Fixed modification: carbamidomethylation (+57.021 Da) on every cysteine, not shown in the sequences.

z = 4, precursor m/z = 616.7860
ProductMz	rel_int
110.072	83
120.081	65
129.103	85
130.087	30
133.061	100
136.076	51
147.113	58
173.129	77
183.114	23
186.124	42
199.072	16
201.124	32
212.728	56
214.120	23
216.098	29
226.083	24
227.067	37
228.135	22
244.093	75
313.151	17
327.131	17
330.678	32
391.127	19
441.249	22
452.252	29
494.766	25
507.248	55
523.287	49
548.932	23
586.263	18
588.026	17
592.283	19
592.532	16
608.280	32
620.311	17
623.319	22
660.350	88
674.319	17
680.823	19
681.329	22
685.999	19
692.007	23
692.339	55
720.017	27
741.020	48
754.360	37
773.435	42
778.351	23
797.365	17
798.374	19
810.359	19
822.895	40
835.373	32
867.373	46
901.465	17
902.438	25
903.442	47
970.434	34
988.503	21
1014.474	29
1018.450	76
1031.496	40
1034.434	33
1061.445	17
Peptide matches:
1) DQM(+15.99)SQTLHFDGAESQIHAGFTK: 99%
Modified residues: oxidation on M3 | Precursor error: +1.0 ppm | Share of listed intensity explained: 46% | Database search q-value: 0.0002 | From protein: Serpin B6 (serpinb1l3, Q7T309) | Residues: 52-73 | Protein's organism: Danio rerio | Order not fixed by the main ion series: D1-Q2, S4-Q5, T6-L7, F9-D10, G11-E13, S14-Q15, G19-T21
Matched peaks: 110.072 imm H | 120.081 imm F | 129.103 y1-H2O | 130.087 y1-NH3 | 147.113 y1 | 216.098 a2 | 226.083 b2-H2O | 227.067 b2-NH3 | 244.093 b2 | 327.131 b3-CH4SO | 330.678 y6²⁺ | 391.127 b3 | 452.252 y4 | 494.766 y9²⁺ | 523.287 y5 | 548.932 y15³⁺ | 620.311 y17³⁺ | 623.319 y12²⁺ | 660.350 y6 | 692.007 y19³⁺ | 692.339 y19³⁺ M+1 | 741.020 y20³⁺ | 754.360 y14²⁺ | 773.435 y7 | 822.895 y15²⁺

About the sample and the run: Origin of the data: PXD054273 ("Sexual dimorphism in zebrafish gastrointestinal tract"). The origin of the sample is Danio rerio. Conditions of this sample: material: gastrointestinal tract. Peptides were produced with trypsin as the protease. Fragmentation: HCD; instrument: Q Exactive HF.